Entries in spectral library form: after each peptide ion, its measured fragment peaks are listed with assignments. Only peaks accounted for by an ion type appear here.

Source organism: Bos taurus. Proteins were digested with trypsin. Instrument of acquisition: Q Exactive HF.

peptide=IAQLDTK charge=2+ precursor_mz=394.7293
74.061 3 imm. T
84.045 4 imm. Q-NH3
84.081 10 imm. K-NH3
86.097 100 imm. L/I
88.040 2 imm. D
101.071 9 imm. Q
129.102 19 y1-H2O
130.086 5 y1-NH3
147.113 17 y1
157.133 26 a2
185.128 15 b2
200.103 6 int AQ
230.150 2 y2-H2O
242.150 2 int QL
248.160 21 y2
293.664 2 y5-H2O^2
313.187 3 b3
357.178 2 int QLD
363.186 6 y3
428.212 2 int AQLD
476.271 6 y4
586.318 4 y5-H2O
587.303 7 y5-NH3
604.329 8 y5
675.366 18 y6
Certainty: 99%

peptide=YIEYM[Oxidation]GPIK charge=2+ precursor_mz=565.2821
84.045 5 imm. E-H2O
84.081 10 imm. K-NH3
86.097 62 imm. L/I
129.102 16 y1-H2O
136.076 88 imm. Y
147.113 10 y1
243.134 5 int IE
249.159 100 a2
277.154 9 b2
357.248 5 y3
414.266 8 y4
561.303 5 y5
724.367 11 y6
789.411 27 y7-CH4SO
835.404 9 y7-H2O
853.414 41 y7
Certainty: 99%

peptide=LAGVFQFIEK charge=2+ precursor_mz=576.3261
84.081 7 imm. K-NH3
86.097 100 imm. L/I
101.071 5 imm. Q
102.055 8 imm. E
120.081 16 imm. F
129.102 14 y1-H2O
130.086 6 y1-NH3
147.113 13 y1
157.133 35 a2
185.128 25 b2
242.150 10 b3
423.203 6 int FQF
536.301 7 y4
811.432 19 y6
967.523 21 y8
Certainty: 99%

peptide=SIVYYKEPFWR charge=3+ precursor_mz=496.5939
120.081 3 imm. F
136.076 30 imm. Y
158.092 1 y1-NH3
159.091 2 imm. W
173.128 100 a2
175.119 8 y1
185.164 2 int IV-CO
201.123 25 b2
213.159 1 int IV
235.144 20 int VY-CO
263.138 13 int VY
292.165 9 int YK
299.138 8 int YY-CO
300.192 2 b3
303.163 2 y4^2
327.134 2 int YY
344.175 1 y2-NH3
361.197 3 y2
403.198 1 int YKE-H2O
421.206 4 int YKE
426.201 2 int VYY
431.732 8 y6^2
504.260 1 y7-H2O^2
508.267 3 y3
513.262 7 y7^2
584.274 4 int YYKE
588.295 1 y4-NH3
594.794 10 y8^2
605.318 42 y4
644.327 8 y9^2
716.347 3 y5-H2O
717.339 1 y5-NH3
734.360 21 y5
862.453 17 y6
1025.518 15 y7
1188.582 1 y8
Certainty: 99%